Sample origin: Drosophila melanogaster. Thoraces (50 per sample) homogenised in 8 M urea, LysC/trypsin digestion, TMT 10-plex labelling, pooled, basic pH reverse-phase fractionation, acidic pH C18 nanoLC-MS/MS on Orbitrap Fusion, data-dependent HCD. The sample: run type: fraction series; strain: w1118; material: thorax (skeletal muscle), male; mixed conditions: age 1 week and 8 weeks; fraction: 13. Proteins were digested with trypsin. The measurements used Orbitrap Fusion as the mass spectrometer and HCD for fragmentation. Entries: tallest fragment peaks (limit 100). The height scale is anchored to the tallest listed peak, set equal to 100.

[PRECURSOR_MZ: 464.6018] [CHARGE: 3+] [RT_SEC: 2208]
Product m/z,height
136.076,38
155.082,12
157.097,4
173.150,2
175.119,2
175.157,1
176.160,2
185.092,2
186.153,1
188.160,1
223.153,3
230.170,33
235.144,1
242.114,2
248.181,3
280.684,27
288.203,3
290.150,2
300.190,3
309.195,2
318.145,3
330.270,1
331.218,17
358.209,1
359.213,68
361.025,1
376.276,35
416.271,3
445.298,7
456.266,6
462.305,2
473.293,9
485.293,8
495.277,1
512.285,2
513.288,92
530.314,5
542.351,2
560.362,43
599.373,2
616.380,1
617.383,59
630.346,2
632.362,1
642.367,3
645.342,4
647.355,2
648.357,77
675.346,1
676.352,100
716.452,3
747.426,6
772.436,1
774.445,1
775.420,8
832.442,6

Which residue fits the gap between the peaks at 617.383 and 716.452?
The peaks are 99.069 apart, matching valine (V) with residue mass 99.068.

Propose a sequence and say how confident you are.
(+229.16)-EPGYVGPSK(+229.16) (prob. 99%)

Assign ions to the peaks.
[(136.076, "imm Y"), (155.082, "int(PG)"), (157.097, "int(VG)"), (185.092, "int(PS)"), (223.153, "y2-H2O^2"), (230.170, "whole tag"), (242.114, "int(GPS)"), (280.684, "y3^2"), (300.190, "y4-H2O^2"), (309.195, "y4^2"), (318.145, "int(PGY)"), (331.218, "a1"), (359.213, "b1"), (376.276, "y1"), (445.298, "y2-H2O"), (456.266, "b2"), (485.293, "a3"), (495.277, "b3-H2O"), (513.288, "b3"), (542.351, "y3-H2O"), (560.362, "y3"), (599.373, "y4-H2O"), (617.383, "y4"), (648.357, "a4"), (676.352, "b4"), (716.452, "y5"), (747.426, "a5"), (775.420, "b5"), (832.442, "b6")]